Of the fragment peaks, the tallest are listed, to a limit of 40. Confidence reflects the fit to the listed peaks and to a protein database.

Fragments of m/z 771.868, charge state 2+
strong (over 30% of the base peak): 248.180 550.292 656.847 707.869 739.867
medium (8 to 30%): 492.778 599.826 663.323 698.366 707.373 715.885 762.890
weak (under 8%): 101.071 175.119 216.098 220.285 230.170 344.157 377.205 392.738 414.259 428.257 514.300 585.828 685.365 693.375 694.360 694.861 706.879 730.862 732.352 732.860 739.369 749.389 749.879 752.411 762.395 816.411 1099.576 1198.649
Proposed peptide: (tmt)-M(ox)AM(ox)AVDC(cam)TLNR
P(correct): 90%
Could also be: none
PTMs: a TMT 6/10/11-plex tag on the N-terminus, oxidation on M1, oxidation on M3 and carbamidomethylation on C7; Monoisotopic mass: 1541.7203 Da; Share of listed intensity explained: 24%; Bond coverage: 3 of 10; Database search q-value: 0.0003; Protein: Aspartyl/glutamyl-tRNA(Asn/Gln) amidotransferase subunit B (gatB, A0A6P1ZJX9)
Ion assignments:
y1: 175.119
whole tag: 230.170
b1: 377.205
y5: 663.323
precursor-CH4SO^2+: 739.867
b6-CH4SO: 816.411

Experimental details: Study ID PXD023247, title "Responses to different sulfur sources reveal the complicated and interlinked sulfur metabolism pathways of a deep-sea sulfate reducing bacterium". Source species: Oceanidesulfovibrio marinus. Recorded for this sample: run type: fraction series; strain: CS1; material: cells. The protein sample was treated with trypsin for digestion. Fragmentation was carried out by HCD, with Q Exactive Plus as the instrument.